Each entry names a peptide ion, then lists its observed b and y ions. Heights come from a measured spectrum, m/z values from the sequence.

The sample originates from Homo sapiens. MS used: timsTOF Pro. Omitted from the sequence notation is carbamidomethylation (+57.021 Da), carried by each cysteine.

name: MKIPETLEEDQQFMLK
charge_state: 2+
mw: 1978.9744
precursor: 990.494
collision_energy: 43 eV
ions:
  260.143: 100  # b2+
  260.197: 54  # y2+
  373.227: 80  # b3+
  470.280: 15  # b4+
  538.306: 55  # y4+
  599.322: 98  # b5+
  700.370: 63  # b6+
  794.423: 12  # y6+
  909.450: 13  # y7+
  942.496: 12  # b8+
  1167.535: 24  # y9+
  1607.762: 14  # y13+

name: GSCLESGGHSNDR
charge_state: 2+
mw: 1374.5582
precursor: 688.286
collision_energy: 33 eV
ions:
  305.091: 48  # b3+
  404.189: 13  # y3+
  418.175: 49  # b4+
  491.221: 78  # y4+
  547.218: 42  # b5+
  628.280: 12  # y5+
  685.301: 24  # y6+
  691.272: 66  # b7+
  742.323: 100  # y7+
  829.355: 94  # y8+
  885.352: 12  # b9+
  958.397: 71  # y9+
  1071.481: 12  # y10+

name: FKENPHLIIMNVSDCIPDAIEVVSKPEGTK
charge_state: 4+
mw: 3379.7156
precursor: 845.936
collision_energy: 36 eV
ions:
  276.171: 46  # b2+
  305.182: 44  # y3+
  373.706: 44  # y7++
  377.188: 84  # b6++
  405.213: 42  # b3+
  423.240: 36  # y8++
  433.730: 76  # b7++
  434.225: 47  # y4+
  472.774: 44  # y9++
  490.272: 66  # b8++
  519.256: 45  # b4+
  531.277: 38  # y5+
  546.814: 69  # b9++
  612.334: 76  # b10++
  629.356: 62  # y12++
  659.372: 58  # y6+
  669.355: 100  # b11++
  686.870: 40  # y13++
  718.890: 50  # b12++
  735.396: 57  # y14++
  746.404: 31  # y7+
  753.368: 22  # b6+
  762.406: 57  # b13++
  791.938: 22  # y15++
  819.919: 65  # b14++
  845.473: 78  # y8+
  866.452: 24  # b7+
  871.953: 21  # y16++
  899.934: 70  # b15++
  929.467: 36  # y17++
  944.541: 33  # y9+
  956.476: 10  # b16++
  972.983: 92  # y18++
  979.536: 29  # b8+
  1022.517: 12  # y19++
  1062.516: 21  # b18++
  1073.584: 11  # y10+
  1079.538: 37  # y20++
  1092.620: 12  # b9+
  1098.035: 12  # b19++
  1145.059: 11  # y21++
  1186.668: 21  # y11+
  1201.601: 22  # y22++
  1219.098: 20  # b21++
  1223.661: 12  # b10+
  1268.632: 38  # b22++
  1337.703: 39  # b11+
  1469.785: 13  # y14+

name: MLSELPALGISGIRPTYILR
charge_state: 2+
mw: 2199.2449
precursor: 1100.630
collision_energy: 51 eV
ions:
  245.132: 100  # b2+
  401.287: 84  # y3+
  461.206: 62  # b4+
  564.350: 16  # y4+
  574.291: 38  # b5+
  742.380: 17  # b7+
  762.451: 44  # y6+
  912.486: 41  # b9+
  918.552: 21  # y7+
  1169.623: 41  # b12+

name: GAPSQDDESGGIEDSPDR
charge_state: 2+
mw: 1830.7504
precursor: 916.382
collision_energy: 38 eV
ions:
  313.151: 28  # b4+
  387.199: 55  # y3+
  441.209: 57  # b5+
  474.231: 100  # y4+
  556.236: 26  # b6+
  589.258: 24  # y5+
  671.263: 24  # b7+
  718.300: 34  # y6+
  800.306: 24  # b8+
  887.338: 10  # b9+
  945.427: 46  # y9+
  1032.459: 57  # y10+
  1161.502: 28  # y11+
  1243.507: 12  # b13+
  1276.529: 11  # y12+
  1358.534: 51  # b14+
  1391.556: 52  # y13+
  1606.646: 10  # y15+

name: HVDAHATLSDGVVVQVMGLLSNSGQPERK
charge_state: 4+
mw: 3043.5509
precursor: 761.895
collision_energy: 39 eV
ions:
  237.135: 8  # b2+
  280.632: 25  # b5++
  303.214: 8  # y2+
  316.151: 19  # b6++
  352.162: 11  # b3+
  366.675: 31  # b7++
  401.214: 17  # y7++
  423.199: 19  # b4+
  423.217: 8  # b8++
  432.257: 15  # y3+
  458.236: 14  # y8++
  466.733: 20  # b9++
  501.752: 29  # y9++
  524.246: 27  # b10++
  529.309: 12  # y4+
  552.757: 90  # b11++
  558.294: 7  # y10++
  560.258: 14  # b5+
  602.291: 99  # b12++
  614.836: 18  # y11++
  631.295: 11  # b6+
  643.347: 15  # y12++
  651.826: 100  # b13++
  657.368: 13  # y5+
  701.360: 15  # b14++
  708.867: 15  # y13++
  714.389: 18  # y6+
  732.342: 16  # b7+
  758.401: 19  # y14++
  765.389: 19  # b15++
  801.421: 17  # y7+
  814.923: 4  # b16++
  822.430: 17  # y15++
  845.426: 14  # b8+
  871.965: 14  # y16++
  908.954: 13  # b18++
  915.464: 7  # y8+
  921.499: 20  # y17++
  932.458: 4  # b9+
  999.544: 6  # y19++
  1002.496: 39  # y9+
  1047.485: 6  # b10+
  1057.057: 4  # y20++
  1100.573: 15  # y21++
  1104.507: 4  # b11+
  1115.580: 8  # y10+
  1157.115: 14  # y22++
  1203.575: 8  # b12+
  1228.664: 18  # y11+
  1285.686: 15  # y12+
  1302.644: 9  # b13+
  1416.726: 6  # y13+

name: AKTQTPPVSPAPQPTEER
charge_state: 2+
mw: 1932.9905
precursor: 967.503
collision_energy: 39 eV
ions:
  304.162: 100  # y2+
  530.293: 57  # b5+
  534.252: 40  # y4+
  631.305: 19  # y5+
  759.363: 52  # y6+
  856.416: 21  # y7+
  1024.506: 43  # y9+
  1404.712: 19  # y13+